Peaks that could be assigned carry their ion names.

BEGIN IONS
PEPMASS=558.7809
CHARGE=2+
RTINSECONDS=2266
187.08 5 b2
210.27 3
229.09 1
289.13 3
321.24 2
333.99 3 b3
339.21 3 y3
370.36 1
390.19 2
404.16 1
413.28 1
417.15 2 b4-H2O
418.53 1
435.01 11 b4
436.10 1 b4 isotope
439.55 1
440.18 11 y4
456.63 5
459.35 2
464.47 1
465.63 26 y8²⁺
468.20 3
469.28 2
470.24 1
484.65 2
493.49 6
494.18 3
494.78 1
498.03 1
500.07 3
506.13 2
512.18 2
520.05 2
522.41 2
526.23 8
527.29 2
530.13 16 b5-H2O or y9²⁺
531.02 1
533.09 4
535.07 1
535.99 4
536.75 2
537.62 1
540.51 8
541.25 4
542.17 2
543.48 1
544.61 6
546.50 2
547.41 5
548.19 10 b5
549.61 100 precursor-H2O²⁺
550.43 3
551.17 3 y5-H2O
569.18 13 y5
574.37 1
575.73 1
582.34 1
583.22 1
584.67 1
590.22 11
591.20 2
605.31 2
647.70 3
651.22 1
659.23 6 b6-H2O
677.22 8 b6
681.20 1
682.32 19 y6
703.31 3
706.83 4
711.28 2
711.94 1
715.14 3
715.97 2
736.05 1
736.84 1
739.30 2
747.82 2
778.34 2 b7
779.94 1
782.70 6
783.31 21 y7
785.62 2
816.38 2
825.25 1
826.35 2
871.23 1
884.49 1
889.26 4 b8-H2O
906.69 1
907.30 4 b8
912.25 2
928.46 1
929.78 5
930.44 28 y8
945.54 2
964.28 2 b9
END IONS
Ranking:
  GEFTIETEGK[Label:13C(6)] - 99%
Share of listed intensity explained: 62%; Backbone bonds with an ion: 8 of 9; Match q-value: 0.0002; Protein: Glycine--tRNA ligase (Gars1, Q9CZD3); Observed mass: 1115.547 Da

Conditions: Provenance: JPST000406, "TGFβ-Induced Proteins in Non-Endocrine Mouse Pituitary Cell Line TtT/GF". Sample species: Mus musculus. Recorded for this sample: strain: TtT/GF; material: cultured cells; silac mix: vehicle (light) and TGFβ (heavy); fraction: fraction 2. Proteolysis was carried out with trypsin. MS/MS acquired on LTQ Orbitrap. Fragment tolerance: 0.5 m/z.